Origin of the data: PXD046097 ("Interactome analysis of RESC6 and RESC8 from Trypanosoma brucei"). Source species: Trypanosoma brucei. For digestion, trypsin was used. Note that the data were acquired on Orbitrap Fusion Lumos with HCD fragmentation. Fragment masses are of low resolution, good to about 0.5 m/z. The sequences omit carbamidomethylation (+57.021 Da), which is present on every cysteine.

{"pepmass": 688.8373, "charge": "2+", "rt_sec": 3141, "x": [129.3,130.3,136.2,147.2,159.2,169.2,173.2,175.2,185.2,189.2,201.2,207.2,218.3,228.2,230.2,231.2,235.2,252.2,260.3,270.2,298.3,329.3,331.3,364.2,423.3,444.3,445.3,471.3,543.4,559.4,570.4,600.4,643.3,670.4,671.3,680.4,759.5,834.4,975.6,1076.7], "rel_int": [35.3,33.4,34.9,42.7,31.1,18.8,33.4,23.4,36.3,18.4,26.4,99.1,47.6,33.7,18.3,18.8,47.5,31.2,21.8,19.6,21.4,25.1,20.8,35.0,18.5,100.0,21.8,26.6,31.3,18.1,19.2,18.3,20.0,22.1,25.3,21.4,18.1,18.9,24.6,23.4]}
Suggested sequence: SFEFWHVPEAK (0.99)
Modifications: none | Formula: C67H89N15O17 | Monoisotopic mass: 1375.6561 Da | Error: +2.9 ppm | Matched intensity: 46% | Bond coverage: 7 of 10 | From protein: Succinate dehydrogenase subunit (Tb06.4M18.1060, Q584Q7) | Residues: 57-67 | Protein's organism: Trypanosoma brucei | Measured neutral mass: 1375.660 Da | Order taken from the database: S1-F2, F4-W5, P8-E9
Ion assignments:
ion	m/z
y1+	147.2
imm(W)	159.2
y2-NH3+	201.2
a2+	207.2
y2+	218.3
b2+	235.2
y3-H2O+	329.3
b3+	364.2
y4+	444.3
y4+ isotope	445.3
y5+	543.4
y6+	680.4
b6+	834.4